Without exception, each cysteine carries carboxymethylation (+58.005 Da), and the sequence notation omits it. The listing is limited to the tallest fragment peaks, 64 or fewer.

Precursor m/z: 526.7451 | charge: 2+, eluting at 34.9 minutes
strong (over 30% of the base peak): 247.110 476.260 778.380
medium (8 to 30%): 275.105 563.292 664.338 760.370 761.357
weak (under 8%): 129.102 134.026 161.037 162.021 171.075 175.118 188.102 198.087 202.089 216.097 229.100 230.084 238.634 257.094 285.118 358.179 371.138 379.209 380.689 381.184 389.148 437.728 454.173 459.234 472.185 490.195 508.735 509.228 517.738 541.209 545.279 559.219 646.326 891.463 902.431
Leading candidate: CINTSPGFR
Assignment confidence: 99%
Not ruled out: none close
PTMs: only the fixed ones
Molecular formula: C44H69N13O15S
Matched intensity: 93%
Bond coverage: 7 of 8
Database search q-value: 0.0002
Organism: Homo sapiens
Labelled peaks:
a1: 134.026
y1: 175.118
NT-CO internal: 188.102
NT-H2O internal: 198.087
NT internal: 216.097
y4²⁺: 238.634
a2: 247.110
b2-H2O: 257.094
b2: 275.105
b3-H2O: 371.138
y3: 379.209
y7-H2O²⁺: 380.689
y7-NH3²⁺: 381.184
b3: 389.148
y8-NH3²⁺: 437.728
y4-NH3: 459.234
b4-H2O: 472.185
y4: 476.260
b4: 490.195
precursor-H2O²⁺: 517.738
y5-H2O: 545.279
b5-H2O: 559.219
y5: 563.292
y6-H2O: 646.326
y6: 664.338
y7-H2O: 760.370
y7-NH3: 761.357
y7: 778.380
y8: 891.463

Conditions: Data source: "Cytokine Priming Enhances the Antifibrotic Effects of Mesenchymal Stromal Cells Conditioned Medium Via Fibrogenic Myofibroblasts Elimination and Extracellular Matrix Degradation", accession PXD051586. The sample material stems from Homo sapiens. Sample conditions: strain: adipose-derived mesenchymal stromal cells; material: conditioned medium; treatment: none (resting); extract: proteins retained on 3 kDa filter. The peptides come from proteins digested with trypsin. The mass spectrometer was Orbitrap Fusion.